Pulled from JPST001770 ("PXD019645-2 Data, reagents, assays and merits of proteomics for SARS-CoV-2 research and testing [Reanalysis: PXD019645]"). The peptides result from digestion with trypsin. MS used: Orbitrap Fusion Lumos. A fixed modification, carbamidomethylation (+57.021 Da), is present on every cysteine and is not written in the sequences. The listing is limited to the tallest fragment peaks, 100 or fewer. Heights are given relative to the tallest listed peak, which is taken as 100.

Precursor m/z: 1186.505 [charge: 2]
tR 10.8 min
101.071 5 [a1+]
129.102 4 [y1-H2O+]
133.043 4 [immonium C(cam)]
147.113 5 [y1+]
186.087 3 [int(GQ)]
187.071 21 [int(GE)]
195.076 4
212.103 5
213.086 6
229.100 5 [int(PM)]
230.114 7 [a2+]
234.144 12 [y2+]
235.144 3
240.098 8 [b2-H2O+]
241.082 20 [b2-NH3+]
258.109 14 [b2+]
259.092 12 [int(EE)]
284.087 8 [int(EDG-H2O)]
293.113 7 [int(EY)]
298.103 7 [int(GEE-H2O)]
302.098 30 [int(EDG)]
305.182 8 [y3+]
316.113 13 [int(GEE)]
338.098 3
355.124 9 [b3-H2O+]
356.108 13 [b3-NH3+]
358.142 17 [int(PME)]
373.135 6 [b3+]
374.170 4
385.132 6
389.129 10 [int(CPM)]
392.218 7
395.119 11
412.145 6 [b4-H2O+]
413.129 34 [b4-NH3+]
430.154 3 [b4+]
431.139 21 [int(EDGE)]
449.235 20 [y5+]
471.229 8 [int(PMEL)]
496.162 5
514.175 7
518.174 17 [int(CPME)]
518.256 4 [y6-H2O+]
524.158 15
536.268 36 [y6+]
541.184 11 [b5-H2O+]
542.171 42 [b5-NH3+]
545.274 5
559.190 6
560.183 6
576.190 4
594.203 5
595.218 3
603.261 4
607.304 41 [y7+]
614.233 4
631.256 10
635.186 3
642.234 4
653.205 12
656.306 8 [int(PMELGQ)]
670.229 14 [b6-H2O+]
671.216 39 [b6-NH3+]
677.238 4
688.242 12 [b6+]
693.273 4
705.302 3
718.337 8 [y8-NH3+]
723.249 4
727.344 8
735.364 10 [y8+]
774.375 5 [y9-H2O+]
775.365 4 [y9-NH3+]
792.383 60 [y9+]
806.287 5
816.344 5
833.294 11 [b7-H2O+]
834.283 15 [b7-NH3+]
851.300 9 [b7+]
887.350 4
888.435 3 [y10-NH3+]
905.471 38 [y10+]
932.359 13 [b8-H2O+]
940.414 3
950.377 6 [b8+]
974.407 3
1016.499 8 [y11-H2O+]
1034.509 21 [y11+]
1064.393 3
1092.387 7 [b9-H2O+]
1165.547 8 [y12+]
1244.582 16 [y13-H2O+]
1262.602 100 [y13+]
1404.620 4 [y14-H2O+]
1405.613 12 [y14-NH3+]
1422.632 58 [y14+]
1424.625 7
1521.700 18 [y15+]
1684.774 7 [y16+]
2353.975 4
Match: QEDGEEYVCPMELGQASGSASK
Reliability: highly likely
Calculated mass: 2370.9944 Da
Backbone bonds with an ion: 18 of 21
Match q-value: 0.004
Observed mass: 2370.995 Da